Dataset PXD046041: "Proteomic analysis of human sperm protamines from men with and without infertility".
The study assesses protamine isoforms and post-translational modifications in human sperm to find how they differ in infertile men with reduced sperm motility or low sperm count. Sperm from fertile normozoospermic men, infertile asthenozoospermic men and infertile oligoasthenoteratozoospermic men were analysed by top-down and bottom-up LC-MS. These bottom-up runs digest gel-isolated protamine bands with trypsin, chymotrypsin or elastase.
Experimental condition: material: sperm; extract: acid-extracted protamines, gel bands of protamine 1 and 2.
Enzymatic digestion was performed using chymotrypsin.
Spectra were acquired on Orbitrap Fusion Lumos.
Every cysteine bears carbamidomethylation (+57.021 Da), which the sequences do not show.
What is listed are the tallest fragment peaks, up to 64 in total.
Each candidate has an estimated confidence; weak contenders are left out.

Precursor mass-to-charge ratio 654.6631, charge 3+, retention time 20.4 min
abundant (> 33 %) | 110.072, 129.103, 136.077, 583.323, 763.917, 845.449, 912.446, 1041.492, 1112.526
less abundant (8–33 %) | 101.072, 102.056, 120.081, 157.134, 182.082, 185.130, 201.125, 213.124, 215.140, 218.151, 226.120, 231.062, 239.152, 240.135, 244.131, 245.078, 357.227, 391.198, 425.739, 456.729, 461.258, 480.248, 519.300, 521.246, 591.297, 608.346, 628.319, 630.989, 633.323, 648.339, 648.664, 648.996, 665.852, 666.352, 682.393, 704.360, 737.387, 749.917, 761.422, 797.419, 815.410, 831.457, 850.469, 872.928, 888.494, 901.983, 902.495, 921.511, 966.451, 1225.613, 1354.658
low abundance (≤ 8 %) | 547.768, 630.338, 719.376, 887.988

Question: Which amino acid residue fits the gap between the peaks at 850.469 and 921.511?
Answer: The gap equals 71.042 and corresponds to alanine (A), which has a residue mass of 71.037.

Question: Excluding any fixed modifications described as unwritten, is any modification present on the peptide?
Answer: Negative.

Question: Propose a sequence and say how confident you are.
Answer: VRTPEVDDEALEKFDKA
Confidence: 99%

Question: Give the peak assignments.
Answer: 102.056 = immonium E | 120.081 = b2-17^2 | 157.134 = int(AL-28) | 185.130 = int(AL) | 201.125 = y2-17 | 218.151 = y2 | 231.062 = int(DD) | 239.152 = b2-17 | 244.131 = int(DK) | 245.078 = int(DE) | 357.227 = b3 | 391.198 = int(KFD) | 425.739 = y7^2 | 456.729 = b8^2 | 461.258 = y8^2 | 480.248 = y4 | 519.300 = int(KFDK) | 521.246 = b9^2 | 547.768 = b10-18^2 | 583.323 = b5 | 608.346 = y5 | 648.664 = precursor-18^3 | 648.996 = precursor-17^3 | 682.393 = b6 | 719.376 = y6-18 | 737.387 = y6 | 797.419 = b7 | 815.410 = b14^2 | 850.469 = y7 | 872.928 = b15^2 | 912.446 = b8 | 921.511 = y8 | 1041.492 = b9 | 1112.526 = b10 | 1225.613 = b11 | 1354.658 = b12